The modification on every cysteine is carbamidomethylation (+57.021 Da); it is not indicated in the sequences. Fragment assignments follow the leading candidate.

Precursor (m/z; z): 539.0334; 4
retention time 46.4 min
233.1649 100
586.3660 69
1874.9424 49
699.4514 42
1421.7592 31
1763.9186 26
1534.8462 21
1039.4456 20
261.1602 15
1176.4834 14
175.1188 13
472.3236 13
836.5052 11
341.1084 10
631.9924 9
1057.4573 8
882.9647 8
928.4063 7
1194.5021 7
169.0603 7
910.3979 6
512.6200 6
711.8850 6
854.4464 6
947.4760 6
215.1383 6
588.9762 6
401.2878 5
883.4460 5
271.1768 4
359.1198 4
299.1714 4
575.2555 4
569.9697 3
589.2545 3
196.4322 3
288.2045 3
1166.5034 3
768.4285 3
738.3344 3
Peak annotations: y1 +R (175.1188), y2 +I (288.2045), y3 +L (401.2878), y4 +A (472.3236), y5 +N (586.3660), y6 +I (699.4514), y7 +H (836.5052), y12 (1421.7592), y13 +L (1534.8462), y16 +GGD (1763.9186), b2 +FI (261.1602), y2-NH3 (271.1768), y17-H2O (1874.9424), a2 (233.1649), int INA (299.1714), int EGGD (359.1198)
What it could be:
#1 FIEGGDLGNREEHINALIR [0.99]
Mods: none; Precursor mass error: +0.9 ppm; Explained intensity: 72%; Bond coverage: 11 of 18; Protein: 60S ribosomal protein L7 (SMACR_02108, A0A8S8ZG88); Protein positions: 227-245; Organism: Sordaria macrospora; Measured neutral mass: 2152.104 Da; Specificity: one end was not made by the enzyme; Residues whose order the peaks leave open: F1-I2, G4-D6, G8-E12

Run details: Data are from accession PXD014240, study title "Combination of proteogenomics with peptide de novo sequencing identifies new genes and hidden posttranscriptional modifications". Species sampled: Sordaria macrospora. Cleaved with trypsin.